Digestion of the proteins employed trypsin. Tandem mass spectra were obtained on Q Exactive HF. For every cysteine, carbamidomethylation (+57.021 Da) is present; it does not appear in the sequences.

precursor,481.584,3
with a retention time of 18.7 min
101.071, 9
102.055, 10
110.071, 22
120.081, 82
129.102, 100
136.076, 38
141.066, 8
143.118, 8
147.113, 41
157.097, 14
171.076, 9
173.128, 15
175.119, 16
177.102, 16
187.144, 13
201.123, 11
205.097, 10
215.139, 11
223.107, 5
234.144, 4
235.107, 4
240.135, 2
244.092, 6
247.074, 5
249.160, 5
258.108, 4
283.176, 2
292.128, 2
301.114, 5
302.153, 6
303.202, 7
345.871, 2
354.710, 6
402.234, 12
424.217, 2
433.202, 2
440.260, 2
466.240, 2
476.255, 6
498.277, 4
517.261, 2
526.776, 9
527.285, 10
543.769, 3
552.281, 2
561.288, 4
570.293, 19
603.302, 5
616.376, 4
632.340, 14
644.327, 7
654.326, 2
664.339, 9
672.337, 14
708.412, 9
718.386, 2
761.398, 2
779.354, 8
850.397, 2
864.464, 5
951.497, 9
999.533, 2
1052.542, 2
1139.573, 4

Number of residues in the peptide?
14 residues long.

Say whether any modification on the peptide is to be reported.
Nope.

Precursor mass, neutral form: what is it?
Mass (neutral) 1441.730 Da, computed as (m/z − 1.00728) × 3.

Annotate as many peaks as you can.
y1 147.113
y3 303.202
y4 440.260
y8 864.464
y9 951.497
y9^2 476.255
y10 1052.542
y10^2 526.776
y11 1139.573
y11^2 570.293
y13^2 672.337
b2 157.097
y11-18^2 561.288
a2 129.102
int SL-28 173.128
int GF-28 177.102
int SL 201.123
int GF 205.097
int FS 235.107
int GFS 292.128
immonium H 110.071
immonium F 120.081

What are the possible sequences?
VGFSTSSLHSHGVK
Estimated confidence: firm

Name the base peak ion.
That peak, m/z 129.102, is a2: the first 2 residues (VG), charge 1+, minus CO.